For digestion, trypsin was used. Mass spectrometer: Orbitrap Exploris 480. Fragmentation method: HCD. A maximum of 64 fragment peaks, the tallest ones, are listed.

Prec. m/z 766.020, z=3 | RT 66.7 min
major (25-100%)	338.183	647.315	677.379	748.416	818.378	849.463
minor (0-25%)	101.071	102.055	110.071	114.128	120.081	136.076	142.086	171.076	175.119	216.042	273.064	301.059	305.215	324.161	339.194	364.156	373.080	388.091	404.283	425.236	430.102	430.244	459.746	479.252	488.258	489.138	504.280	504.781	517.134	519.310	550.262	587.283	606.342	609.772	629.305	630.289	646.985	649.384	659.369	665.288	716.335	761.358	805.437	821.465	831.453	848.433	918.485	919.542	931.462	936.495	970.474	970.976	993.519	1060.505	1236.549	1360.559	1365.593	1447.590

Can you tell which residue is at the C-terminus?
Residue: arginine (R).

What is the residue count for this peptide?
Residues: 18.

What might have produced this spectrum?
[+304.2071]-VDSAATSGY[+79.9663]EIGNPPDYR, very strong

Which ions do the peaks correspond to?
102.055 immonium E; 136.076 immonium Y; 175.119 y1; 216.042 immonium Y(ph); 273.064 GY[+79.9663]-CO internal; 301.059 GY[+79.9663] internal; 305.215 intact tag; 324.161 y5++; 338.183 y2; 373.080 Y[+79.9663]E internal; 388.091 SGY[+79.9663] internal; 404.283 b1; 430.102 GY[+79.9663]E internal; 489.138 TSGY[+79.9663] internal; 517.134 SGY[+79.9663]E internal; 519.310 b2; 550.262 y4; 606.342 b3; 629.305 y5-H2O; 630.289 y5-NH3; 647.315 y5; 649.384 a4; 659.369 b4-H2O; 677.379 b4; 748.416 b5; 761.358 y6; 818.378 y7; 821.465 a6; 831.453 b6-H2O; 849.463 b6; 918.485 b7-H2O; 931.462 y8; 936.495 b7; 993.519 b8; 1060.505 y9; 1236.549 b9; 1360.559 y11; 1365.593 b10; 1447.590 y12